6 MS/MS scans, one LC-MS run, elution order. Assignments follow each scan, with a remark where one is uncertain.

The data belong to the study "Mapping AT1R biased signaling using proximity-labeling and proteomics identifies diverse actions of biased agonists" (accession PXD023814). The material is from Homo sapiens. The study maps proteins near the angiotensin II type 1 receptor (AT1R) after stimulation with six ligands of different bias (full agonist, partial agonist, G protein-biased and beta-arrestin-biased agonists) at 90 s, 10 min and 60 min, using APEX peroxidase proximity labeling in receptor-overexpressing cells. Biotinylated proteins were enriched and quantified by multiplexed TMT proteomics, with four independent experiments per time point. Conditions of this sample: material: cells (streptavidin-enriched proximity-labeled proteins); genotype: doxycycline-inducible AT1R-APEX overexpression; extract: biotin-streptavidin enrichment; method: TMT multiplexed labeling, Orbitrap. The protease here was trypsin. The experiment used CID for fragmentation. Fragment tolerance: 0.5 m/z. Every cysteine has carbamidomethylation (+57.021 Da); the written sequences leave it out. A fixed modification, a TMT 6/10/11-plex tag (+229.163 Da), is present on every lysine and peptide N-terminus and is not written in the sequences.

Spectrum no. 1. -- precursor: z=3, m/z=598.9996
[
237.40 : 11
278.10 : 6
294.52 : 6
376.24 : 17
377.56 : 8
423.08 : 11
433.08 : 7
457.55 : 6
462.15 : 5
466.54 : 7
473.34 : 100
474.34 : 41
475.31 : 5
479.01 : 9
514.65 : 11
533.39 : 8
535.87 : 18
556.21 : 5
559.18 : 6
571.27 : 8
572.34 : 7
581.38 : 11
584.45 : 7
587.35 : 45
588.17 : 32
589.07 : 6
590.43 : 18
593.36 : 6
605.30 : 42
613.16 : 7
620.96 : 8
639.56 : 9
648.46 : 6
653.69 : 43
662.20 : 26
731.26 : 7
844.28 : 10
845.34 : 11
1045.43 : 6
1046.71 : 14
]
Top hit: ILDCLSNYNPK [very strong, 99%]
Chemical formula: C74[13C]8H133N17[15N]2O23S
Precursor mass error: +1.0 ppm
Explained intensity: 47%
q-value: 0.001
From protein: AP-2 complex subunit beta (AP2B1, P63010)
Position in protein: 222-232
Organism: Homo sapiens
Observed mass: 1793.977 Da
Order not shown by the fragments: I1-D3, S6-N7
Interpreted peaks:
  237.40 y2++
  376.24 y1
  423.08 b5++
  473.34 y2
  474.34 y2 isotope
  571.27 b3
  587.35 y3
  605.30 b8++
  731.26 b4
  1045.43 b7

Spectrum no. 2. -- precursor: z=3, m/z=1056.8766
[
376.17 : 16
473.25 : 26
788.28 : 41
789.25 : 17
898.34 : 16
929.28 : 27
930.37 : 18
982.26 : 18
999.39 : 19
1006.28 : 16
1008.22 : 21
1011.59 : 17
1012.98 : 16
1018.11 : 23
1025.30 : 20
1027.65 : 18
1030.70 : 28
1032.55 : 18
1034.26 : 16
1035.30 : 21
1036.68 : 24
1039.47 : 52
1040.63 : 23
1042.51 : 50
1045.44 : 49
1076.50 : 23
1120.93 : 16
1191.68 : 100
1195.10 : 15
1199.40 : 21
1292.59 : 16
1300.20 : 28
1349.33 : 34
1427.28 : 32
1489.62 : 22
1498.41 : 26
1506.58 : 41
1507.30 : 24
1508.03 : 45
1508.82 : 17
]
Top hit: SGVISDTELQQALSNGTWTPFNPVTVR plus a sodium ion in place of a proton (+21.982 Da), site not determined [weak, 40%]
Observed mass: 3167.608 Da
Interpreted peaks:
  473.25 b3
  788.28 y14++ or b6
  898.34 b15++
  929.28 y8
  930.37 y8 isotope
  1030.70 y9
  1120.93 b19++
  1292.59 y23++

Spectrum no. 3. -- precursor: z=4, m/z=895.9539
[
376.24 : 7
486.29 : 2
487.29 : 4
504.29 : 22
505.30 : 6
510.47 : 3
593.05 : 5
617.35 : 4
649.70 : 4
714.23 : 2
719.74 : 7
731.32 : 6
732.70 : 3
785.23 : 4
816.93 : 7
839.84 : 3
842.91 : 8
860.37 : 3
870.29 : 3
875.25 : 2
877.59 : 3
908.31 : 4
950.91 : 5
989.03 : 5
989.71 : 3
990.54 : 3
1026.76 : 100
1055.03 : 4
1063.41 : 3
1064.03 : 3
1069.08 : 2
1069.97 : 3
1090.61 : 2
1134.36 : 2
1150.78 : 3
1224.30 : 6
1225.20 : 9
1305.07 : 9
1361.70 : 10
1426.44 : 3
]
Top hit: HN[+0.9840]QVESIFLSAIDMYGHQFCIENLQK [weak, 60%]; alternatively HNQ[+0.9840]VESIFLSAIDMYGHQFCIENLQK [very weak, 20%]; alternatively HNQVESIFLSAIDMYGHQFCIEN[+0.9840]LQK [very weak, 5%]
From protein: Acetyl-CoA carboxylase 1 (ACACA, Q13085)
Position in protein: 1097-1122
Organism: Homo sapiens
Observed mass: 3579.786 Da
Interpreted peaks (top candidate):
  376.24 y1
  486.29 y2-H2O
  504.29 y2
  505.30 y2 isotope
  617.35 y3
  731.32 y4
  842.91 b13++
  860.37 y5
  1026.76 b24+++
  1305.07 b20++

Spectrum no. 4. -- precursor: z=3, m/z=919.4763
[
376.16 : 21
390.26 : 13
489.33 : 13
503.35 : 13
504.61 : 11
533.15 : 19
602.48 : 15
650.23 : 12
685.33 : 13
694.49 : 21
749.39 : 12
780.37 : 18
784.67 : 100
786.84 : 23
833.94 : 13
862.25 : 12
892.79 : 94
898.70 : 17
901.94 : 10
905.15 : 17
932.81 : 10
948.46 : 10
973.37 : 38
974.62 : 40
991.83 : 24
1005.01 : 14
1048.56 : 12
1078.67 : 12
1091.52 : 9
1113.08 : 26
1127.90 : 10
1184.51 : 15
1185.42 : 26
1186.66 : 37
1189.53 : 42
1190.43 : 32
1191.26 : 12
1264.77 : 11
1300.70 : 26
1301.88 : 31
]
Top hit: CLFTCYDLLRPDVVLETAWR [strong, 90%]
Chemical formula: C122[13C]4H195N30[15N]O34S2
Precursor mass error: +1.5 ppm
Explained intensity: 51%
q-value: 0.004
From protein: Clathrin heavy chain 1 (CLTC, Q00610)
Position in protein: 1569-1588
Organism: Homo sapiens
Observed mass: 2755.407 Da
Order not shown by the fragments: T4-D7, L8-R10, P11-D12, L15-E16, T17-R20
Interpreted peaks:
  390.26 b1
  503.35 b2
  533.15 y4
  650.23 b3
  784.67 y13++
  786.84 b10++
  892.79 b12++
  973.37 y8
  991.83 b14++
  1127.90 y18++
  1184.51 y19++
  1185.42 y10
  1189.53 b7
  1190.43 b7 isotope

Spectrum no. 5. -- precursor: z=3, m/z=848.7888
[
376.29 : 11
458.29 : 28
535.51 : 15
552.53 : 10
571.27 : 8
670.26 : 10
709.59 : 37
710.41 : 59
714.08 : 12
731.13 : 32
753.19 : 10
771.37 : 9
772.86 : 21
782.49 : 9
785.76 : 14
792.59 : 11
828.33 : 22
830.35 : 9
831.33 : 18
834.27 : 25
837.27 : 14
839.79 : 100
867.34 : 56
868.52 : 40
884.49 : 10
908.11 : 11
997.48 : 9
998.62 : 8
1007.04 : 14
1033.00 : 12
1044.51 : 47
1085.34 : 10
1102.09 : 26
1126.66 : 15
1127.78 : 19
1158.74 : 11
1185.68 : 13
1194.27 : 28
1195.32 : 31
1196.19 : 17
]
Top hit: IDIVTLLEGPIFDYGNISGTR + a sodium ion in place of a proton (+21.982 Da) (site open) [weak, 40%]
Observed mass: 2543.345 Da
Interpreted peaks:
  458.29 b2
  571.27 b3
  670.26 b4
  709.59 y13++
  771.37 b5
  831.33 y15++
  839.79 b13++
  867.34 y8
  868.52 y8 isotope
  884.49 b6
  997.48 b7 or b16-H2O++
  1044.51 y19++
  1126.66 b8
  1185.68 b20++

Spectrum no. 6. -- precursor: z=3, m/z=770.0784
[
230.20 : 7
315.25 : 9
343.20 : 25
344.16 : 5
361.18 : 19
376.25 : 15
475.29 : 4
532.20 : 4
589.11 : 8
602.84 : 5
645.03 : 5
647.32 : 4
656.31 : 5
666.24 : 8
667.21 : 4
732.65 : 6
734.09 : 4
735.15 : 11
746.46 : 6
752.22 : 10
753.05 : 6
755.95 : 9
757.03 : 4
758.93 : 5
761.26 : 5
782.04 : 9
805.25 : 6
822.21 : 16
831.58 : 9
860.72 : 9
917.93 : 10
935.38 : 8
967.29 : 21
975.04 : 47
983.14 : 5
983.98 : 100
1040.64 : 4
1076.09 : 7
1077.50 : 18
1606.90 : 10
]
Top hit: LPPEVANFMQLVELDVSR + a sodium ion in place of a proton (+21.982 Da) (site open) [weak, 40%]
Observed mass: 2307.213 Da
Interpreted peaks:
  315.25 a1
  343.20 b1
  361.18 y3
  589.11 y5
  666.24 b4
  667.21 b4 isotope
  735.15 b11++
  822.21 y14++ or y7-NH3
  860.72 b13++
  935.38 y8-NH3 or y16++
  983.98 y17++